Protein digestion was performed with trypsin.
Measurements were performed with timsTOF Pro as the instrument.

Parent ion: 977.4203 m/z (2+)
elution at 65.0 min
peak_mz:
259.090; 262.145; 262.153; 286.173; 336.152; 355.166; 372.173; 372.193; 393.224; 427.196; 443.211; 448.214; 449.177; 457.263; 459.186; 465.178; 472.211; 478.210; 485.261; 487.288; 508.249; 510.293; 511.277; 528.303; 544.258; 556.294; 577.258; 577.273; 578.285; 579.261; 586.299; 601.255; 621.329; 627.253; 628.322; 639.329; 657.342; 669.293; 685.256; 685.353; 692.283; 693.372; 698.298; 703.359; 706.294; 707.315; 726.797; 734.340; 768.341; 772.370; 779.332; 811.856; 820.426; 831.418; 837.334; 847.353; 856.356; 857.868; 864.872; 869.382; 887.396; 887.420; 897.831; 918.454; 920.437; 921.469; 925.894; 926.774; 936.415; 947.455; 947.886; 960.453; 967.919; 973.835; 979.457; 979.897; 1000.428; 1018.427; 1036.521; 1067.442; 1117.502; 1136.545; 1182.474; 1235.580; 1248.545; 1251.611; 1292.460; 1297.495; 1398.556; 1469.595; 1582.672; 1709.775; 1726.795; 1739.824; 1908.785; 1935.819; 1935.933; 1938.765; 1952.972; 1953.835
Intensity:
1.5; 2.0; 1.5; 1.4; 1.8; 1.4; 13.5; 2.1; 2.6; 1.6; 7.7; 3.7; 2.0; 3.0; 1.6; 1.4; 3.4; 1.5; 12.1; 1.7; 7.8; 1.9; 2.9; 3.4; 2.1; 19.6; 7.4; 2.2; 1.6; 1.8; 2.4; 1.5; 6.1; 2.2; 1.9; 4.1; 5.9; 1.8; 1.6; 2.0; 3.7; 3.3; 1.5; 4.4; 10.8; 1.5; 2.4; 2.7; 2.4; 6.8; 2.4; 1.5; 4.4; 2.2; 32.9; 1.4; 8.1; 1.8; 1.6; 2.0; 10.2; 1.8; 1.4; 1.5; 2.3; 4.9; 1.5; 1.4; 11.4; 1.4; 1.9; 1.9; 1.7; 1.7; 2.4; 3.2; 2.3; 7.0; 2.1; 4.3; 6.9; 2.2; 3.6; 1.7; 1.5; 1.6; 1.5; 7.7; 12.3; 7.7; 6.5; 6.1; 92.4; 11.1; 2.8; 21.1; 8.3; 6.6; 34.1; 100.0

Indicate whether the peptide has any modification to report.
None to report.

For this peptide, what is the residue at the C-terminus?
It is arginine (R).

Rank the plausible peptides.
LEELATDDMVMEEADSR (very high)

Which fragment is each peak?
262.153	y2
286.173	internal LAT
372.173	b3
443.211	internal EELA
448.214	y4
457.263	a4
485.261	b4
528.303	a5
556.294	b5
577.258	y5
639.329	b6-H2O
657.342	b6
706.294	y6
726.797	y13-NH3++
772.370	b7
837.334	y7
847.353	y15-H2O++
856.356	y15++
869.382	b8-H2O
887.396	b8
936.415	y8
1000.428	b9-H2O
1018.427	b9
1067.442	y9
1117.502	b10
1182.474	y10
1248.545	b11
1297.495	y11
1398.556	y12
1469.595	y13
1582.672	y14
1953.835	precursor
Apparently also in the isolation window: ILPYSEGGTNTGAALNFAR (2+), giving y3 393.224, b4 487.288, b6 703.359, b9 918.454